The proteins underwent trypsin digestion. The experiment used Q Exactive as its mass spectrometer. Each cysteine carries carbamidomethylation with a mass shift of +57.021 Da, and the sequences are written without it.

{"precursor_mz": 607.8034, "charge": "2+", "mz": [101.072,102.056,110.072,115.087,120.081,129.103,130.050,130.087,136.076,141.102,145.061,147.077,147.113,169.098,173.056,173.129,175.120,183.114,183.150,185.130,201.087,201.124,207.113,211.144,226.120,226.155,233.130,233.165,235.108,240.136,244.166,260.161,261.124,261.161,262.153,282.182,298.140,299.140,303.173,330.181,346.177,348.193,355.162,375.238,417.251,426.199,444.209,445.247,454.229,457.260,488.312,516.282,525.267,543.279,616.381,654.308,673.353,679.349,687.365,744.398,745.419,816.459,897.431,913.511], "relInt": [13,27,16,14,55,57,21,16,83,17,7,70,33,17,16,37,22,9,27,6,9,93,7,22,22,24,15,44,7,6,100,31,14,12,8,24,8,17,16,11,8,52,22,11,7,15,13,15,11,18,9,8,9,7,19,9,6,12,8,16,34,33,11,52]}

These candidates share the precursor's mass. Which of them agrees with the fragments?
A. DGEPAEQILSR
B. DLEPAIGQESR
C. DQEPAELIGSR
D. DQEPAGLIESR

DGEPAEQILSR, candidate A.

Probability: 0.99
Assigned peaks: 101.072 Q immonium; 102.056 E immonium; 145.061 a2; 173.056 b2; 175.120 y1; 262.153 y2; 375.238 y3; 457.260 y8 2+; 488.312 y4; 616.381 y5; 745.419 y6; 816.459 y7; 913.511 y8